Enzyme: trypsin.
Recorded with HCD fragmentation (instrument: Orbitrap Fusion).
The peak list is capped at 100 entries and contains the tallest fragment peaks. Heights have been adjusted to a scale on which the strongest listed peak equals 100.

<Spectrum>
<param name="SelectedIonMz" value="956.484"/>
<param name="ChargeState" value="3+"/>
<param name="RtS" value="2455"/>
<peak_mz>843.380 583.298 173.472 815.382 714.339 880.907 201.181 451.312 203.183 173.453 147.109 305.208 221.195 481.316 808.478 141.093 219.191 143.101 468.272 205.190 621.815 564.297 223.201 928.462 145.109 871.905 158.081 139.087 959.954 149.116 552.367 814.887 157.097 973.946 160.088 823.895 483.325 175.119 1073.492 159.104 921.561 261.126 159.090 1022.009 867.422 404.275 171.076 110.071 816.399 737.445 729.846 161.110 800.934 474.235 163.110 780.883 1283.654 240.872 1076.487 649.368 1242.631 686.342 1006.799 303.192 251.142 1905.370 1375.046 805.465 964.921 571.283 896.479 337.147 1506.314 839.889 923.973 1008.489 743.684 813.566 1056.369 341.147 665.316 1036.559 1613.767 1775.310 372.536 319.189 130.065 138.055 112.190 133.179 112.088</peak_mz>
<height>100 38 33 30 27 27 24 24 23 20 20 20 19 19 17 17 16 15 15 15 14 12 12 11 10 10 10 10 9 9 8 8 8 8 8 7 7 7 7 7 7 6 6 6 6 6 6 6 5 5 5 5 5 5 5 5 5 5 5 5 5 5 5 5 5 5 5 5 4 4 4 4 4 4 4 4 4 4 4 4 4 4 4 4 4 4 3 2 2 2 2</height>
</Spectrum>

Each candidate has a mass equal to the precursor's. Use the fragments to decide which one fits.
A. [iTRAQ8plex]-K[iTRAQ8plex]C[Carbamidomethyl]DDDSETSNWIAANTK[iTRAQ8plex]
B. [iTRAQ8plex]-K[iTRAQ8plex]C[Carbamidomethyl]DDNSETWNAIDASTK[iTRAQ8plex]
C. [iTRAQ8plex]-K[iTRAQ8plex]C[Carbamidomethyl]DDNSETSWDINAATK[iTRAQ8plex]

Best fit: A
Matched b and y ion counts: 13 for A, 5 for B and 7 for C.

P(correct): 99%
Peak annotations: Imm-W at 159.090; cleaved tag at 305.208; y1 at 451.312; y2 at 552.367; b4^2 at 564.297; b5^2 at 621.815; y3-NH3 at 649.368; b6^2 at 665.316; b7^2 at 729.846; y4 at 737.445; y5 at 808.478; b9-H2O^2 at 814.887; b9-NH3^2 at 815.382; b9^2 at 823.895; b10-H2O^2 at 871.905; b10^2 at 880.907; y6 at 921.561; y14^2 at 928.462; b11^2 at 973.946; b5 at 1242.631